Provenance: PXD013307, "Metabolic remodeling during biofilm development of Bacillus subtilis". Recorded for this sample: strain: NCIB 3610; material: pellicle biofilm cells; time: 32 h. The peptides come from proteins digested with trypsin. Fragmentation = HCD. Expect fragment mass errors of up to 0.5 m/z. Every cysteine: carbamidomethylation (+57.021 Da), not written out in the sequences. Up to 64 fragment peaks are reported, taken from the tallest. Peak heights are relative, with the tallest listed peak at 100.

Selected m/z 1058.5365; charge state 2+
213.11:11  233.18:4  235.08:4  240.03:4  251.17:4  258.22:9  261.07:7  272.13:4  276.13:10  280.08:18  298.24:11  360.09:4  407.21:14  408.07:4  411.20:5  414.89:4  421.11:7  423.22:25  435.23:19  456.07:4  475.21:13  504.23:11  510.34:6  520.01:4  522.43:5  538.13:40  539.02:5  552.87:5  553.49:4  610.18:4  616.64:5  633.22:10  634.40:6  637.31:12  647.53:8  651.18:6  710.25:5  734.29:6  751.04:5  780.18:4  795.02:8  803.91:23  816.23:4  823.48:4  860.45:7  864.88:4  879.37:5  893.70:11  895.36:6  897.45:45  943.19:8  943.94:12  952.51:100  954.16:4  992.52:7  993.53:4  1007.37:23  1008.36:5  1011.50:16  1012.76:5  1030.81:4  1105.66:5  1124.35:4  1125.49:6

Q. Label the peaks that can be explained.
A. 276.13 y2, 423.22 y3, 538.13 y4, 637.31 y5, 897.45 y7, 1011.50 y8, 803.91 y13++, 860.45 y14++, 952.51 y16++, 213.11 b2, 510.34 b5, 647.53 b6, 734.29 b7, 992.52 b9, 1105.66 b10, 258.22 y2-H2O, 879.37 y7-H2O, 795.02 y13-H2O++, 539.02 y4 13C

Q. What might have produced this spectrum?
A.
1. LVPSLHSEELNPYVDFEK (confidence 99%)

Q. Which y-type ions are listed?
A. y2, y3, y4, y5, y7, y8, y13, y14 and y16.

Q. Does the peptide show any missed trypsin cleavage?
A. No, none.